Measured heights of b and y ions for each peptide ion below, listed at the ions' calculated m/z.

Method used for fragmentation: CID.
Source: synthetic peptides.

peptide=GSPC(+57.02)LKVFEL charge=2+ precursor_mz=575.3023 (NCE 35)
(503.276, 100) y8++
(509.755, 16) b9++
(889.460, 7) b8
(1018.503, 4) b9
(742.392, 3) b7
(515.228, 3) b5
(261.145, 3) y2
(635.376, 3) y5
(408.213, 2) y3
(507.281, 2) y4
(643.323, 2) b6
(1005.544, 2) y8
(748.460, 1) y6
(445.234, 1) b8++
(402.144, 1) b4
(908.491, 1) y7
(546.792, 1) y9++
(242.114, 1) b3
(318.192, 1) y5++
(322.165, 1) b6++

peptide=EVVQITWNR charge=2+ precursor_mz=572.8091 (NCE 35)
(689.373, 100) y5
(475.241, 84) y3
(817.432, 69) y6
(458.754, 59) y7++
(916.500, 39) y7
(289.162, 37) y2
(409.219, 26) y6++
(229.118, 24) b2
(456.245, 21) b4
(670.377, 19) b6
(175.119, 15) y1
(328.187, 11) b3
(576.289, 10) y4
(970.499, 6) b8
(856.456, 5) b7
(508.288, 4) y8++
(345.190, 1) y5++
(1015.568, 1) y8

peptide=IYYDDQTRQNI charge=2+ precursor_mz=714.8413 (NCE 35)
(1152.528, 100) y9
(576.768, 96) y9++
(1055.479, 63) b8
(530.305, 57) y4
(989.465, 56) y8
(631.352, 54) y5
(1183.538, 42) b9
(277.155, 40) b2
(658.299, 39) y10++
(874.438, 35) y7
(759.411, 32) y6
(670.272, 24) b5
(592.273, 24) b9++
(555.245, 20) b4
(798.330, 19) b6
(899.378, 18) b7
(374.203, 17) y3
(440.218, 16) b3
(246.145, 10) y2
(1315.591, 4) y10
(1297.581, 3) b10
(528.243, 2) b8++
(437.723, 1) y7++
(495.236, 1) y8++
(380.209, 1) y6++
(316.180, 1) y5++

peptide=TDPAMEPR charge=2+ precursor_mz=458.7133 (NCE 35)
(350.676, 100) y6++
(700.345, 16) y6
(217.082, 6) b2
(401.214, 2) y3
(272.172, 2) y2
(516.212, 2) b5
(532.255, 2) y4
(645.255, 1) b6
(385.172, 1) b4
(603.292, 1) y5
(408.189, 1) y7++
(314.135, 1) b3
(175.119, 1) y1
(815.372, 1) y7
(742.308, 1) b7

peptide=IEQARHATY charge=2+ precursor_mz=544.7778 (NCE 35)
(454.241, 100) b8++
(403.717, 48) b7++
(806.427, 37) b7
(423.714, 34) y7++
(846.422, 28) y7
(283.129, 23) y2
(488.236, 21) y8++
(735.390, 21) b6
(718.363, 20) y6
(598.331, 15) b5
(368.198, 14) b6++
(243.134, 13) b2
(647.326, 12) y5
(354.166, 8) y3
(491.225, 8) y4
(182.081, 6) y1
(371.193, 5) b3
(975.464, 3) y8
(442.230, 3) b4
(324.167, 2) y5++
(359.685, 2) y6++
(907.474, 1) b8

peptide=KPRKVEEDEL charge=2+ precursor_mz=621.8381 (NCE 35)
(556.291, 100) b9++
(491.769, 62) b8++
(557.791, 13) y9++
(738.462, 11) b6
(982.532, 11) b8
(434.256, 10) b7++
(867.505, 8) b7
(609.419, 6) b5
(1114.574, 6) y9
(1017.521, 4) y8
(510.351, 4) b4
(226.155, 3) b2
(861.420, 3) y7
(382.256, 2) b3
(369.735, 1) b6++
(261.145, 1) y2
(376.171, 1) y3
(733.325, 1) y6
(509.264, 1) y8++
(505.214, 1) y4
(634.257, 1) y5
(1111.574, 1) b9

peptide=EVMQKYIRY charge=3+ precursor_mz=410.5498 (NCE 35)
(435.745, 100) y6++
(371.716, 90) y5++
(451.266, 69) y3
(501.265, 51) y7++
(338.182, 24) y2
(614.330, 17) y4
(307.668, 9) y4++
(226.137, 3) y3++
(182.081, 2) y1
(229.118, 1) b2
(390.191, 1) b6++
(524.784, 1) b8++
(616.312, 1) b5
(360.159, 1) b3
(550.800, 1) y8++
(446.733, 1) b7++
(488.217, 1) b4
(742.425, 1) y5
(779.376, 1) b6
(892.460, 1) b7
(870.483, 1) y6